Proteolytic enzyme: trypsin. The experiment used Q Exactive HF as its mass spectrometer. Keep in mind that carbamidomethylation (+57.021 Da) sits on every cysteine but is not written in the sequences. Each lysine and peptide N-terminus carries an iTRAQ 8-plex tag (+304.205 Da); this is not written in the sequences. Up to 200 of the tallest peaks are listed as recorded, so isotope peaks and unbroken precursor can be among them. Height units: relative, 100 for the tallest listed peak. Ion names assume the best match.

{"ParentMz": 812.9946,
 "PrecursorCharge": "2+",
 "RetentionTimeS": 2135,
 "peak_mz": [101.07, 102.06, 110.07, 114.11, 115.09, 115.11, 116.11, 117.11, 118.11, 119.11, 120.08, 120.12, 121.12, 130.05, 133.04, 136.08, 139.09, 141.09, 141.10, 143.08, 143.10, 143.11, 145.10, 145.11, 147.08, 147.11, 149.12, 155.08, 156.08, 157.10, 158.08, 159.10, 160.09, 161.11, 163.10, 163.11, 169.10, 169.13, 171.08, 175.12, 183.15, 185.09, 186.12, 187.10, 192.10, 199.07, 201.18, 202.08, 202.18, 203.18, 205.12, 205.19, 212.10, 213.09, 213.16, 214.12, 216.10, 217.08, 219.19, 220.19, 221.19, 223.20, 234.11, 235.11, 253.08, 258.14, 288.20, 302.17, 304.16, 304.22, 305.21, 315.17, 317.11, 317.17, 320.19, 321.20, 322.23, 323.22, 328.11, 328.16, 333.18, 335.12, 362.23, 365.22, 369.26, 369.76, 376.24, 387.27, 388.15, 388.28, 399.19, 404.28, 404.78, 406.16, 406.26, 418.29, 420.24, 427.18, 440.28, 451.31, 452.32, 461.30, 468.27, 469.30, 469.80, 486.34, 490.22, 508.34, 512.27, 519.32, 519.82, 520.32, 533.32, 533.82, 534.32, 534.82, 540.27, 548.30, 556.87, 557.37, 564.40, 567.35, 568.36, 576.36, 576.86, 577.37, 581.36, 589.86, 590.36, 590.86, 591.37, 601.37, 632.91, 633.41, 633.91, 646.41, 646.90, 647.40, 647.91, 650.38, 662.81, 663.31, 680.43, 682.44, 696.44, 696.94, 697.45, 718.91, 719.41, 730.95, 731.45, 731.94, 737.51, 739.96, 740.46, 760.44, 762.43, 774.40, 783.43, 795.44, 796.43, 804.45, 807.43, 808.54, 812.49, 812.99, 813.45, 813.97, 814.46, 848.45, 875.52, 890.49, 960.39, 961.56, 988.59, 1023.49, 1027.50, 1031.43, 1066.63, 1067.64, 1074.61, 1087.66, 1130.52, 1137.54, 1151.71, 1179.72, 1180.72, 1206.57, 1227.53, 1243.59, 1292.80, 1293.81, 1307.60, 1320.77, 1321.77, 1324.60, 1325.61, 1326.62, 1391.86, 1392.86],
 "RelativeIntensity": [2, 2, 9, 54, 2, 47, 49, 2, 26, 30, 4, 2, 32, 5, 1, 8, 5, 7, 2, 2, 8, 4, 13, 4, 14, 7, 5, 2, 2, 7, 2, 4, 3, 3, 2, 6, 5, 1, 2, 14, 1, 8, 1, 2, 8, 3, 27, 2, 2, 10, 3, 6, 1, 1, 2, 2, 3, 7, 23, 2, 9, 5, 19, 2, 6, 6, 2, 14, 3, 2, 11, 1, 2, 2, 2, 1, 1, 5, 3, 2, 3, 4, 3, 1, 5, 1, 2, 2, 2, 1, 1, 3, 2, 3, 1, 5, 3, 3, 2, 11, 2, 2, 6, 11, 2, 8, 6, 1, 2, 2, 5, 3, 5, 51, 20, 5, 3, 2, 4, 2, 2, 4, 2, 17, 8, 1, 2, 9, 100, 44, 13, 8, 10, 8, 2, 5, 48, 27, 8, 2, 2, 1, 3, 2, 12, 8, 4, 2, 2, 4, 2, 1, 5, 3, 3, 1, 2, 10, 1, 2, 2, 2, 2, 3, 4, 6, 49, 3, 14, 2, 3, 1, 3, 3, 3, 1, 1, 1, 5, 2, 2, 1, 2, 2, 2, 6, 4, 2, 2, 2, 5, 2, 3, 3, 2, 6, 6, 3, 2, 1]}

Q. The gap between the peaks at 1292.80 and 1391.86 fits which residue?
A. For a gap of 99.06, the match is valine (V), with residue mass 99.07.

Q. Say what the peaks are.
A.
147.08: y1
234.11: y2
333.18: y3
737.51: b1
808.54: b2
1066.63: b4
533.82: b4^2
1179.72: b5
590.36: b5^2
1292.80: b6
646.90: b6^2
1391.86: b7
696.44: b7^2
739.96: b8^2
130.05: y1-NH3
216.10: y2-H2O
217.08: y2-NH3
315.17: y3-H2O
581.36: b5-H2O^2
730.95: b8-H2O^2
812.99: precursor^2
101.07: immonium Q
102.06: immonium E
114.11: reporter ion
115.11: reporter ion
116.11: reporter ion
117.11: reporter ion
118.11: reporter ion
119.11: reporter ion
120.12: reporter ion
121.12: reporter ion
235.11: y2+i
534.32: b4^2+i
534.82: b4^2+2i
590.86: b5^2+i
591.37: b5^2+2i
647.40: b6^2+i
647.91: b6^2+2i
696.94: b7^2+i
697.45: b7^2+2i
731.45: b8-H2O^2+i
731.94: b8-H2O^2+2i
740.46: b8^2+i
1067.64: b4+i
1180.72: b5+i
1293.81: b6+i
1392.86: b7+i

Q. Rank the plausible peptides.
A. KAEELIVSQ
Confidence: 0.99